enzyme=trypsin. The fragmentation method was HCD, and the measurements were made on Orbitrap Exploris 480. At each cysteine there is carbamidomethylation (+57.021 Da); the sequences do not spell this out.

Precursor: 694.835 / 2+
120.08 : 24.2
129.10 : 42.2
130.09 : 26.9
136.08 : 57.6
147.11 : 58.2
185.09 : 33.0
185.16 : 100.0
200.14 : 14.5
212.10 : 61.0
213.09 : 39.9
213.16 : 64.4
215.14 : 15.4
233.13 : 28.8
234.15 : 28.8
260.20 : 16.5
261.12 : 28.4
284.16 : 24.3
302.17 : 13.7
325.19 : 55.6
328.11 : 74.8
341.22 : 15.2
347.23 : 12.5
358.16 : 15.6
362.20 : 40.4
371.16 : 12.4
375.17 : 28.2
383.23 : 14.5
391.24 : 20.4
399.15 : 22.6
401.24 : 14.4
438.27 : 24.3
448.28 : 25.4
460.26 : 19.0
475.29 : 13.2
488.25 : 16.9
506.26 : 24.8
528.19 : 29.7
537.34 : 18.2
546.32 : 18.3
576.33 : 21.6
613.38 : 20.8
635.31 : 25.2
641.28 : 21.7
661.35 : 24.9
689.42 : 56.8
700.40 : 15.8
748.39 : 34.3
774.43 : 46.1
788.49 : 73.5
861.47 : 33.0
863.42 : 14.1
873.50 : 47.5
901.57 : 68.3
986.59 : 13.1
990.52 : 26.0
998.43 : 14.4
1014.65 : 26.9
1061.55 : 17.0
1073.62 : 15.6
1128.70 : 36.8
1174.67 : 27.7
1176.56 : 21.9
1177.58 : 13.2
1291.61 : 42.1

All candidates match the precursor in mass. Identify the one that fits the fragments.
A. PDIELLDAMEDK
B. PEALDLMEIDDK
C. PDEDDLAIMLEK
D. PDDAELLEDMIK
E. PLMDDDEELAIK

D. The b and y ion matches total 3 for A, 3 for B, 3 for C, 16 for D and 3 for E.

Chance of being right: 0.99
Peaks accounted for: [(328.11, "b3+"), (147.11, "y1+"), (129.10, "y1-H2O+"), (1291.61, "y11+"), (213.09, "b2+"), (748.39, "y6+"), (185.09, "a2+"), (861.47, "y7+"), (528.19, "b5+"), (130.09, "y1-NH3+"), (990.52, "y8+"), (635.31, "y5+"), (506.26, "y4+"), (399.15, "b4+"), (641.28, "b6+"), (391.24, "y3+"), (1061.55, "y9+"), (488.25, "y4-H2O+"), (260.20, "y2+"), (358.16, "int(LED)"), (998.43, "b9+"), (371.16, "a4+")]